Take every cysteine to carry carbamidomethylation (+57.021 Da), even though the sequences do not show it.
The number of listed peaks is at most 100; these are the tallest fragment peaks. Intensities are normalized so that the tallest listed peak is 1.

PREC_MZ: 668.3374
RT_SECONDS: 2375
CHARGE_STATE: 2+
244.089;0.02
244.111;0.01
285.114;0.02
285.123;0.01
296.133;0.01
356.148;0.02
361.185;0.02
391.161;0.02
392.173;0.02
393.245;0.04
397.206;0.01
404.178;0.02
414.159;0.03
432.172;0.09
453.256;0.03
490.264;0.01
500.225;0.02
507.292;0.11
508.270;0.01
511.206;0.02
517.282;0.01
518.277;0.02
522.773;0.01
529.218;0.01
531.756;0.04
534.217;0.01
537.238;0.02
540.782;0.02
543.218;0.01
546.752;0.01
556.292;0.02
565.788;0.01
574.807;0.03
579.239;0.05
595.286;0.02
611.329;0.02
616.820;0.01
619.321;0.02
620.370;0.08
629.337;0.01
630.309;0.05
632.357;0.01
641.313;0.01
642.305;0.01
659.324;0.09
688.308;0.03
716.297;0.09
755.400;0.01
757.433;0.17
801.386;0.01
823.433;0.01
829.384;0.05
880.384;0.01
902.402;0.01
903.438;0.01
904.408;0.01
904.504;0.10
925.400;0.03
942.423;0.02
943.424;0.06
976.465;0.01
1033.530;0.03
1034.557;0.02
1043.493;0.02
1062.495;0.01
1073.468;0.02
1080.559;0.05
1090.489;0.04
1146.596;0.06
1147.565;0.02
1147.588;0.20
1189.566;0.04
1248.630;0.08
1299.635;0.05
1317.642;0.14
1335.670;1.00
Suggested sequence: STNEFHLNFVK
Probability correct: 99%
Could also be: none close
Precursor mass error: -1.2 ppm
Bond coverage: 10 of 10
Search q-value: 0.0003
Species: Caulobacter vibrioides
Order not shown by the fragments: none
Fragment matches:
mz,ion
285.123,b3-H2O
361.185,int. NFV
391.161,int. NEF
393.245,y3
404.178,a4
414.159,b4-H2O
432.172,b4
490.264,y4-NH3
507.292,y4
508.270,y8-H2O++
517.282,y8++
537.238,b9-NH3++
565.788,y9-NH3++
579.239,b5
595.286,b10++
620.370,y5
659.324,precursor-H2O++
688.308,a6
716.297,b6
757.433,y6
801.386,a7
829.384,b7
904.504,y7
925.400,b8-H2O
943.424,b8
1033.530,y8
1062.495,a9
1073.468,b9-NH3
1090.489,b9
1147.588,y9
1189.566,b10
1248.630,y10
1335.670,precursor

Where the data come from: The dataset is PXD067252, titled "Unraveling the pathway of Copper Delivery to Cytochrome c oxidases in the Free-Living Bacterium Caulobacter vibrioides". Biological source: Caulobacter vibrioides NA1000. Sample details: strain: NA1000; material: whole cells. Protein digestion was performed with trypsin. Instrument for these spectra: timsTOF Pro.